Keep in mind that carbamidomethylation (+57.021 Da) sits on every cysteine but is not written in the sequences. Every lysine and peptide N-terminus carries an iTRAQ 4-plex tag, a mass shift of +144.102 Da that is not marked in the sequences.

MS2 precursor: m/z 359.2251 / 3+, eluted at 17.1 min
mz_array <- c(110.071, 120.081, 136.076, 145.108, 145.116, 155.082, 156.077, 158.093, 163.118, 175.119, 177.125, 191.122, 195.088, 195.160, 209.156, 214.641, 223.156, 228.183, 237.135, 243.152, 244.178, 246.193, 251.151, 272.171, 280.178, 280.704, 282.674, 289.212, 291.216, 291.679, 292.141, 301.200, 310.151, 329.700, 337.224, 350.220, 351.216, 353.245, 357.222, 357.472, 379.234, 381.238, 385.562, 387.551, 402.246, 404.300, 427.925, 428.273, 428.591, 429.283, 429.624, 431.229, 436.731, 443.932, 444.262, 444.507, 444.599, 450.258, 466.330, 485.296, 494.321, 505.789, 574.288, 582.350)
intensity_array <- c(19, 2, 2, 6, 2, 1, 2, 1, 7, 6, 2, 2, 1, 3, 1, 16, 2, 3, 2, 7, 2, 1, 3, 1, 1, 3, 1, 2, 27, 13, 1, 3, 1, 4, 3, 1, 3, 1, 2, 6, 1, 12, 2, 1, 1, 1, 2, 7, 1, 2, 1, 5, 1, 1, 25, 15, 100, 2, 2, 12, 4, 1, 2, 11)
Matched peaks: 291.22: y1 | 110.07: H immonium | 214.64: y2²⁺ | 291.68: y4²⁺ | 485.30: y3 | 381.24: b2 | 582.35: y4 | 428.27: y2 | 243.15: y3²⁺ | 494.32: b3 | 466.33: a3 | 191.12: b2²⁺ | 244.18: b1 | 353.25: a2 | 292.14: int. PGH
Best hit: VHLPGHK (confidence 0.98)
Mods: only the fixed ones
Precursor error: -0.7 ppm
Explained intensity: 36%
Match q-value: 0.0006
Source protein: YLP motif-containing protein 1 (YLPM1, P49750)
Taxon: Homo sapiens
Order taken from the database: none

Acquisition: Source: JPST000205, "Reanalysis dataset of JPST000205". Species of origin: Homo sapiens. Quantitative proteomics comparing a metastatic clone of the colorectal cancer cell line HCT116 with its non-metastatic parent clone. Samples were iTRAQ 4-plex labelled (metastatic: 116/117. Sample details: strain: HCT116; material: cells; health: colorectal cancer; itraq mix: metastatic clone (116, 117) vs non-metastatic parent clone (114, 115). Enzyme used for proteolysis: trypsin. Spectra were acquired on LTQ Orbitrap Velos.